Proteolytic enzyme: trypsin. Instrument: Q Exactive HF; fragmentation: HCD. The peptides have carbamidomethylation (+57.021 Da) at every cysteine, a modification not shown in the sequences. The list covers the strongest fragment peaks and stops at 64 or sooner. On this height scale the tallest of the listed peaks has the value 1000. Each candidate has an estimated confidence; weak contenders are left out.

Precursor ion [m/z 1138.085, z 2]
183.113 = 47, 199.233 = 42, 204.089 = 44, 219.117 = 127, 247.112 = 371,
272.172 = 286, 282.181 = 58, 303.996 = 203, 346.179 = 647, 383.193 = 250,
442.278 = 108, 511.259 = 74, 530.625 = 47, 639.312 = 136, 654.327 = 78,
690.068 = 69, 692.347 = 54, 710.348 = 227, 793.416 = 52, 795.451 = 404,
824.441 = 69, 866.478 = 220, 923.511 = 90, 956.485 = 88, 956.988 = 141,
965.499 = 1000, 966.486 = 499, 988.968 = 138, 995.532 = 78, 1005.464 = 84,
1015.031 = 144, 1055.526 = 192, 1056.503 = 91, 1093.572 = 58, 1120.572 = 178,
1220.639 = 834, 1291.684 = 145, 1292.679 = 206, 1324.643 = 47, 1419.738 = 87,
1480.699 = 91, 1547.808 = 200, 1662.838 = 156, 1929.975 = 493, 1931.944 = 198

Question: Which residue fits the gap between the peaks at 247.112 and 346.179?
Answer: Between the peaks lies a gap of 99.067, matching valine (V), for which the residue mass is 99.068.

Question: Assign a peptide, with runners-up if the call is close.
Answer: M[Oxidation]VVPGLDGAQAPQEAPQQGLPR, near certain

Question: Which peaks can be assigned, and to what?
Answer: 183.113 (b2-CH4SO+); 219.117 (a2+); 247.112 (b2+); 272.172 (y2+); 282.181 (b3-CH4SO+); 346.179 (b3+); 383.193 (PGLD internal); 442.278 (y4+); 710.348 (b7-H2O+); 795.451 (y7+); 866.478 (y8+); 956.485 (y19-H2O++); 956.988 (y19-NH3++); 965.499 (y19++); 966.486 (b10-H2O+); 995.532 (y9+); 1015.031 (y20++); 1055.526 (b11+); 1220.639 (y11+); 1291.684 (y12+); 1292.679 (y12+ M+1); 1419.738 (y13+); 1480.699 (b15+); 1547.808 (y15+); 1662.838 (y16+); 1929.975 (y19+)

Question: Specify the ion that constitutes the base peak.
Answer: m/z 965.499 is assigned as y19++, that is, the last 19 residues (PGLDGAQAPQEAPQQGLPR), charge 2+.